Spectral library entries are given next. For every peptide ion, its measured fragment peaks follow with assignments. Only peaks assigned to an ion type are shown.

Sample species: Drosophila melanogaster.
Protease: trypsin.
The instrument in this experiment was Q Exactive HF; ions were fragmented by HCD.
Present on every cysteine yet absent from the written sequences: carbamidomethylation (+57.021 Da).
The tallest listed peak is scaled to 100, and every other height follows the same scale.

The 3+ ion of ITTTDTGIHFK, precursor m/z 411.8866
86.097	100	L/I immonium
110.071	19	H immonium
120.081	20	F immonium
129.102	12	y1-H2O
130.086	31	y1-NH3
147.113	14	y1
187.144	19	a2
197.128	4	b2-H2O
215.139	9	b2
294.181	12	y2
308.173	4	internal-GIH
409.219	3	internal-TGIH
431.239	15	y3
450.730	2	y8-H2O++
601.342	7	y5
702.393	15	y6
799.411	3	y7-H2O
817.420	12	y7
918.460	11	y8
Assignment confidence: very strong

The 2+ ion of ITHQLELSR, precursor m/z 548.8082
84.045	3	E-H2O immonium
86.097	40	L/I immonium
110.072	86	H immonium
158.092	3	y1-NH3
175.119	16	y1
187.144	16	a2
197.129	4	b2-H2O
211.119	3	internal-TH-CO
215.139	10	b2
221.104	7	internal-TH-H2O
239.113	27	internal-TH
245.124	4	y2-NH3
262.151	7	y2
266.124	22	internal-HQ
334.187	14	b3-H2O
352.198	14	b3
364.208	4	y6-H2O++
367.172	8	internal-THQ
375.234	16	y3
432.736	4	y7-H2O++
441.743	100	y7++
480.257	8	b4
483.263	5	y8-H2O++
483.758	7	y8-NH3++
492.267	30	y8++
504.278	23	y4
508.252	4	internal-HQLE
540.297	4	prec-NH3++
617.361	69	y5
727.409	15	y6-H2O
728.398	15	y6-NH3
745.420	93	y6
882.480	31	y7
983.523	5	y8
Assignment confidence: very strong

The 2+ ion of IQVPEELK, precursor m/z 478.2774
70.066	96	P immonium
72.082	26	V immonium
84.045	13	E-H2O immonium
84.082	15	K-NH3 immonium
86.097	100	L/I immonium
101.072	15	Q immonium
102.056	3	E immonium
129.103	16	y1-H2O
130.087	8	y1-NH3
147.113	13	y1
199.108	2	internal-PE-CO
225.123	8	b2-NH3
227.103	5	internal-PE
242.151	29	b2
243.134	3	internal-EL
260.197	5	y2
308.170	2	y5++
326.171	2	internal-VPE
341.219	2	b3
356.145	9	internal-PEE
469.233	6	internal-PEEL
615.336	24	y5
714.404	16	y6
Assignment confidence: strong

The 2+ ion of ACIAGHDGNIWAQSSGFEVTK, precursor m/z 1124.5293
232.076	50	b2
248.161	60	y2
345.161	47	b3
347.230	27	y3
476.274	23	y4
582.286	16	a6
610.276	22	b6
680.361	18	y6
725.306	52	b7
767.398	18	y7
854.423	50	y8
888.417	22	y16++
896.373	58	b9
964.467	49	y9-H2O
965.455	20	y9-NH3
982.481	21	y9
1009.459	100	b10
1053.519	63	y10
1116.023	41	prec-NH3++
1195.532	59	b11
1239.596	82	y11
1266.579	59	b12
1394.620	40	b13
1523.734	65	y14
1638.759	52	y15
1832.864	20	y17
Assignment confidence: very strong